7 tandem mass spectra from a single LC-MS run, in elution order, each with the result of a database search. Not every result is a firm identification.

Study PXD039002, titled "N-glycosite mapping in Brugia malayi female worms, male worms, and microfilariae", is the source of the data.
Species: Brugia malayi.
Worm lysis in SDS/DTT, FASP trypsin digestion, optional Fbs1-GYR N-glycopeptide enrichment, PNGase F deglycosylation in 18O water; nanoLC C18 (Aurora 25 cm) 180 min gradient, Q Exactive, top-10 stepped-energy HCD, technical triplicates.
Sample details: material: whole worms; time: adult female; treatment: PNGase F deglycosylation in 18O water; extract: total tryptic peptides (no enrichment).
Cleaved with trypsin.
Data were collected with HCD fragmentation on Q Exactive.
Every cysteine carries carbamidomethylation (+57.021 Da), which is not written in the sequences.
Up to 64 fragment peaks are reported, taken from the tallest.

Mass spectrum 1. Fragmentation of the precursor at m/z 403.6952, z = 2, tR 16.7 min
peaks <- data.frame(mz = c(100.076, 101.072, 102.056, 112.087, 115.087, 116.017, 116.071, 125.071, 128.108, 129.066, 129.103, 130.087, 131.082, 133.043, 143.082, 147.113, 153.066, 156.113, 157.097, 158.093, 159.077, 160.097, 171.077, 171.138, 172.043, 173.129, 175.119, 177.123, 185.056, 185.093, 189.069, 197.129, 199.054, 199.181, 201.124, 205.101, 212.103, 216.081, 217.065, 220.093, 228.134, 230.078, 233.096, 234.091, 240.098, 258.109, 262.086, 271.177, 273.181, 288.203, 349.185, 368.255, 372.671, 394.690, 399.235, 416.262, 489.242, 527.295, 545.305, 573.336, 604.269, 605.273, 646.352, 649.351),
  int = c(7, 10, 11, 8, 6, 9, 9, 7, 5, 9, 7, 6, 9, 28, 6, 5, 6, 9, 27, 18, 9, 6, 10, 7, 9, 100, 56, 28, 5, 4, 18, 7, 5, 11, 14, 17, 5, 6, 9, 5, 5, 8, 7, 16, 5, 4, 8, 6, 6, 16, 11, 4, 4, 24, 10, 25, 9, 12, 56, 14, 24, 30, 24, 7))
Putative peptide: none found
Observed mass: 805.376 Da

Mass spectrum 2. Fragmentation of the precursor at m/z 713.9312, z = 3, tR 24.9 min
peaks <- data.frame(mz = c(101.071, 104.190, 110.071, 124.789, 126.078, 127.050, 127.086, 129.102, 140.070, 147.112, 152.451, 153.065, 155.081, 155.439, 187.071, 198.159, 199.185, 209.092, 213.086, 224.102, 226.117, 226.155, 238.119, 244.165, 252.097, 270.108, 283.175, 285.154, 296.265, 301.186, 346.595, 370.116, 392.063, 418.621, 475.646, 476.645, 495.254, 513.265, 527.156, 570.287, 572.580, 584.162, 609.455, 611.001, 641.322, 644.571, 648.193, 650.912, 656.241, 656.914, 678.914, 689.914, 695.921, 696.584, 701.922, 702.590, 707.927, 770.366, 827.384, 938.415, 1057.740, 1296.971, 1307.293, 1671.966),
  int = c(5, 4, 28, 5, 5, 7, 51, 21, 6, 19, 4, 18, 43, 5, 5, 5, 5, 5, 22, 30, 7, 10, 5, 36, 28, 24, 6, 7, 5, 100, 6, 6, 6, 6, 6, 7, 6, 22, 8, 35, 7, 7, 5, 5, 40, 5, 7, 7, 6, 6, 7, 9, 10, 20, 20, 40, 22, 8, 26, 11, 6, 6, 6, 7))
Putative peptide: no reliable match
Observed mass: 2138.772 Da

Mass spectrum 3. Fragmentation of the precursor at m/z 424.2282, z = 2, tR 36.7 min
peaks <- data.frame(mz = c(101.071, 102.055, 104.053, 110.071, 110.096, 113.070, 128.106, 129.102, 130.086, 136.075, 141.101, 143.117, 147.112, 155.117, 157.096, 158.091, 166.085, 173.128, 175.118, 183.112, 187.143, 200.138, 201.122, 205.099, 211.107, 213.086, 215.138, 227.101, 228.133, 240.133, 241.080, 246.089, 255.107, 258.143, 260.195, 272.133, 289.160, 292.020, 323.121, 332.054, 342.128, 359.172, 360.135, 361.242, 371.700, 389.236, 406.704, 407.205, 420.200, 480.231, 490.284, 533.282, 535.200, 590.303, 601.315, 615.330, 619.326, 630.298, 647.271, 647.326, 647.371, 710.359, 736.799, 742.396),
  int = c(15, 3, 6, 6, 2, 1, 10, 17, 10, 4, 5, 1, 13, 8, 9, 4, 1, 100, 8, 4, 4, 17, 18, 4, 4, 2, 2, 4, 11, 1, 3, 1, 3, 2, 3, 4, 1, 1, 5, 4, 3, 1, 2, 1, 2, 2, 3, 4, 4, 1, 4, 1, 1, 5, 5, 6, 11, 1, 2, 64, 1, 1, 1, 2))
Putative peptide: TVGGLMNR - highly likely, 90%
Calculated monoisotopic mass: 846.4382 Da; Mass error: +4.3 ppm; Observed mass: 846.442 Da
Peak identities: M immonium at 104.05 | int(VG-28) at 129.10 | int(VG) at 157.10 | y1-17 at 158.09 | a2 at 173.13 | y1 at 175.12 | b2-18 at 183.11 | b2 at 201.12 | int(GGL) at 228.13 | b3-18 at 240.13 | int(MN) at 246.09 | b3 at 258.14 | y2-17 at 272.13 | y2 at 289.16 | int(LMN) at 359.17 | y3 at 420.20 | y4 at 533.28 | y5 at 590.30 | y6-17 at 630.30 | y6 at 647.33

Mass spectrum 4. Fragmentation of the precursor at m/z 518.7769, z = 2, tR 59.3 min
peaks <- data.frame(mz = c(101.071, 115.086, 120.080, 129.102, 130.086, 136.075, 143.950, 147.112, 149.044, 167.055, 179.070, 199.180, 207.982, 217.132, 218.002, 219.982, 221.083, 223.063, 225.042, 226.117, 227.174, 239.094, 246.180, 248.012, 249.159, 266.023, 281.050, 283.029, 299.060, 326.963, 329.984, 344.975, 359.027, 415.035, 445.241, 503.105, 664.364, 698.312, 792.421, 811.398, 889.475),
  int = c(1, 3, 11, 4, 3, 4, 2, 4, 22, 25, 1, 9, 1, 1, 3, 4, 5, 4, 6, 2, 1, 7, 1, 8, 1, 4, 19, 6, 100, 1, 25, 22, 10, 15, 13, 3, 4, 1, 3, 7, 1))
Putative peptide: FPQAEAFVK - highly likely, 90%
Calculated monoisotopic mass: 1035.5389 Da; Mass error: +0.3 ppm; Observed mass: 1035.539 Da
Peak identities: Q immonium at 101.07 | F immonium at 120.08 | y1-18 at 129.10 | y1-17 at 130.09 | y1 at 147.11 | a2 at 217.13 | y2 at 246.18 | y8^2+ at 445.24 | y6 at 664.36 | y7 at 792.42 | y8 at 889.48

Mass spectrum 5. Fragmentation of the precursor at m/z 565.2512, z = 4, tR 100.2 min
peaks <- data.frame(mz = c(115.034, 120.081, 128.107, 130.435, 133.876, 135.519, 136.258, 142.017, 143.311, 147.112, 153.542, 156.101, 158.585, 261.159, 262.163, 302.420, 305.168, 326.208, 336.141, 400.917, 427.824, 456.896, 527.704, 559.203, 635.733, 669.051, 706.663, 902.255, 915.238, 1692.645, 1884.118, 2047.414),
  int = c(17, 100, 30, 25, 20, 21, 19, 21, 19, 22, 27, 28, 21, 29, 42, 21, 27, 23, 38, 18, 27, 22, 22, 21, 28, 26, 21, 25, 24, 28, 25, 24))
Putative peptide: no confident match
Observed mass: 2256.976 Da

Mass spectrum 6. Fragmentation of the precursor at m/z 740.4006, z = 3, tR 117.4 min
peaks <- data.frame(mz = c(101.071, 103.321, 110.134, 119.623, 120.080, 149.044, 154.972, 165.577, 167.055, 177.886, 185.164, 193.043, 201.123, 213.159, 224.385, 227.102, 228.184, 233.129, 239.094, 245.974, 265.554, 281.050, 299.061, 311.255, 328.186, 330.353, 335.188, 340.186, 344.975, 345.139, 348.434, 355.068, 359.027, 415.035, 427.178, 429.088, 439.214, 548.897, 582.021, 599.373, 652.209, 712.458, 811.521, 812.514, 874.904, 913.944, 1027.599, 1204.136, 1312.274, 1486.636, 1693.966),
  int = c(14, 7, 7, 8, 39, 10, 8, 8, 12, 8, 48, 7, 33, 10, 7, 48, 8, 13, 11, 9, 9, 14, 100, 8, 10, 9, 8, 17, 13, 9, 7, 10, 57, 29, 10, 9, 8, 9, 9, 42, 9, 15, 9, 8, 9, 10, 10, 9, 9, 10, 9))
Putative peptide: unassigned
Observed mass: 2218.180 Da

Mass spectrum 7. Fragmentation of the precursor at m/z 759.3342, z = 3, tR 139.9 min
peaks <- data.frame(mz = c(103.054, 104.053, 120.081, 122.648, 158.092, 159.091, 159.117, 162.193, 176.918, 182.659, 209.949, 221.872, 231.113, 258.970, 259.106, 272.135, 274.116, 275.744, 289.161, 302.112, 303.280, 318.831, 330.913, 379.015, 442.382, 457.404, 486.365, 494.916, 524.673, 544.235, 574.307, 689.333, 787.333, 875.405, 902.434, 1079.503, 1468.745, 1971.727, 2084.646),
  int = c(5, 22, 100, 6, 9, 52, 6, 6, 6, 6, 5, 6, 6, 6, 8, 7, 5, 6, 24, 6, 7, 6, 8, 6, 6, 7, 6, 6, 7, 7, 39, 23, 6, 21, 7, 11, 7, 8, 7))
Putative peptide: EFGIDENNMFGFWDWVGGR - highly likely, 90%
Calculated monoisotopic mass: 2274.9793 Da; Mass error: +0.7 ppm; Observed mass: 2274.981 Da
Peak identities: M immonium at 104.05 | F immonium at 120.08 | y1-17 at 158.09 | W immonium at 159.09 | b2-18 at 259.11 | y3-17 at 272.14 | int(WD-28) at 274.12 | y3 at 289.16 | int(WD) at 302.11 | b5-18 at 544.24 | y5 at 574.31 | y6 at 689.33 | y7 at 875.41 | y9 at 1079.50